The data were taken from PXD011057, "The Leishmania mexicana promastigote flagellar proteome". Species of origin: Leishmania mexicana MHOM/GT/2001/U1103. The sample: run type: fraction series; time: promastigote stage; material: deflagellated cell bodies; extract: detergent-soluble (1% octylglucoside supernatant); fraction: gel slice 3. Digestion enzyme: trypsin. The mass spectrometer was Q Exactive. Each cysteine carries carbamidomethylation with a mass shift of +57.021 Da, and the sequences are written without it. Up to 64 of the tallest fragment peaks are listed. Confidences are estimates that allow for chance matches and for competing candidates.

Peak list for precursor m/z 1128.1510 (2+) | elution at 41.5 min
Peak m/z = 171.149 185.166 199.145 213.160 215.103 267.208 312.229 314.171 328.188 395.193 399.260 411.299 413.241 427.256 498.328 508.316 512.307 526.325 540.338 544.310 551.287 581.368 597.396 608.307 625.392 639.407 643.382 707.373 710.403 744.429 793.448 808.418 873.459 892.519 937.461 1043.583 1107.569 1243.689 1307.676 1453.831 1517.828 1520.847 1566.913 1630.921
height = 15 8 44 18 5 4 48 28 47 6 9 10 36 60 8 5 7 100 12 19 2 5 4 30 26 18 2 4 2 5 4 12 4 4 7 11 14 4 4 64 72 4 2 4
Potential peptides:
  VVLVDVIPLSLGIETVGGVM[Oxidation]TK (prob. 0.99)
Precursor mass error: +0.7 ppm
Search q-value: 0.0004
Taxon: Leishmania mexicana
Observed mass: 2254.287 Da
Peak labels:
- y3 +M[Oxidation]TK, 395.19
- y5 +GV, 551.29
- y6 +G, 608.31
- y7 +V, 707.37
- y8 +T, 808.42
- y9 +E, 937.46
- y11 +GI, 1107.57
- y13 +SL, 1307.68
- y15 +PL, 1517.83
- y16 +I, 1630.92
- b2 +VV, 199.15
- b3 +L, 312.23
- b4 +V, 411.30
- b5 +D, 526.33
- b6 +V, 625.39
- y6-CH4SO, 544.31
- y7-CH4SO, 643.38
- y8-CH4SO, 744.43
- y13-CH4SO, 1243.69
- y15-CH4SO, 1453.83
- y16-CH4SO, 1566.91
- b5-H2O, 508.32
- a2, 171.15
- a5, 498.33
- a6, 597.40
- int(VL-CO), 185.17
- int(VL), 213.16
- int(VD), 215.10
- int(VDV), 314.17
- int(LVD), 328.19
- int(LGIE), 413.24
- int(VLVD), 427.26
- int(PLSLGI), 581.37